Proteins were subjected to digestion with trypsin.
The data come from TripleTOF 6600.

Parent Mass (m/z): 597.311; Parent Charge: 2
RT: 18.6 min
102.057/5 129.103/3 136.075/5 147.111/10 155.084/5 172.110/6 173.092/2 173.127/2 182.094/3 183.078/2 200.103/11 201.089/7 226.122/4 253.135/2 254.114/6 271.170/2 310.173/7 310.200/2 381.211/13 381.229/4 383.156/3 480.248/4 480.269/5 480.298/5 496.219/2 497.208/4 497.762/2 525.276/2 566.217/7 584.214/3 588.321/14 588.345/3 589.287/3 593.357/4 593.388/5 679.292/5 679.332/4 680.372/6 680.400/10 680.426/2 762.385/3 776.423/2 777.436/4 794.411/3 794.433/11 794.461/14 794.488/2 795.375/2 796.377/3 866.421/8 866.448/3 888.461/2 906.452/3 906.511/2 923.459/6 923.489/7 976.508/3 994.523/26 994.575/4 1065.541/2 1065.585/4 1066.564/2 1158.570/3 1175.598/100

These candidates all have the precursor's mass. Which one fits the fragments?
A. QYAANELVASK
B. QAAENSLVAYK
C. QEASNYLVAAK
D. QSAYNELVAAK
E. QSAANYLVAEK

Result: B, QAAENSLVAYK. Ion types: b and y; matched: 2 for A, 11 for B, 2 for C, 2 for D and 2 for E.

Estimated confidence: 0.99
Explained peaks: 136.075 -> Y immonium, 147.111 -> y1, 172.110 -> a2, 182.094 -> b2-H2O, 183.078 -> b2-NH3, 200.103 -> b2, 254.114 -> b3-NH3, 310.173 -> y2, 381.211 -> y3, 383.156 -> b4-NH3, 480.269 -> y4, 496.219 -> b5-H2O, 497.208 -> b5-NH3, 497.762 -> y9++, 593.357 -> y5, 680.400 -> y6, 776.423 -> y7-H2O, 794.433 -> y7, 796.377 -> b8-NH3, 866.448 -> b9-H2O, 906.452 -> y8-NH3, 923.489 -> y8, 976.508 -> y9-H2O, 994.523 -> y9, 1065.541 -> y10